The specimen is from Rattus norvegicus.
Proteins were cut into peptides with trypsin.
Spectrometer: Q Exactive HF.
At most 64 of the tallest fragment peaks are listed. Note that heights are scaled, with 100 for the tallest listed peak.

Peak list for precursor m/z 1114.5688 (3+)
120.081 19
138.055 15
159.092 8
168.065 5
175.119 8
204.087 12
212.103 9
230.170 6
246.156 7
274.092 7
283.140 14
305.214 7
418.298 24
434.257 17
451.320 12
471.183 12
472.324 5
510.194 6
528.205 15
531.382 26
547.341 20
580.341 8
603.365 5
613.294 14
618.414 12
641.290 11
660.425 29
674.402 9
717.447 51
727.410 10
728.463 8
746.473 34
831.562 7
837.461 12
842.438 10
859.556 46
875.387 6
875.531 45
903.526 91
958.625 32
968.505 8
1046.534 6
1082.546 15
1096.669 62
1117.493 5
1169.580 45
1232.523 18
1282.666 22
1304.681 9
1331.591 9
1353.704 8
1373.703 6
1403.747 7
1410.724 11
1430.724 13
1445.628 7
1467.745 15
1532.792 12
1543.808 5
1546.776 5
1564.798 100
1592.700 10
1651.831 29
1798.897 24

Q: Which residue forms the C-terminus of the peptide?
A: Residue: arginine (R).

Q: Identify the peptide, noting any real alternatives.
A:
  (tmtpro)-EIIGWPGGSGDGIFSPGGAISNMYAMLIAR [very strong, 99%]

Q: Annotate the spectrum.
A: y1 175.119 | y2 246.156 | y4 472.324 | y5 603.365 | y6 674.402 | y7 837.461 | y8 968.505 | y9 1082.546 | y10 1169.580 | y11 1282.666 | y12 1353.704 | y13 1410.724 | y14 1467.745 | y15 1564.798 | y16 1651.831 | y17 1798.897 | b1 434.257 | b2 547.341 | b3 660.425 | b4 717.447 | b5 903.526 | b11 1373.703 | b12 1430.724 | b13 1543.808 | y15-H2O 1546.776 | a5 875.531 | int PGG 212.103 | int PGGA 283.140 | int PGGSGD 471.183 | Imm-F 120.081 | Imm-W 159.092 | whole tag 305.214

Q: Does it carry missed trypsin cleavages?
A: No missed sites.

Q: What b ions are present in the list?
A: b1, b2, b3, b4, b5, b11, b12 and b13.

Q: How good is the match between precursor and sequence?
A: Calculation gives m/z 1114.5709, hence an error of -1.9 ppm.

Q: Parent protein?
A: Glutamate decarboxylase 2 (Gad2, Q05683), residues 226 to 255.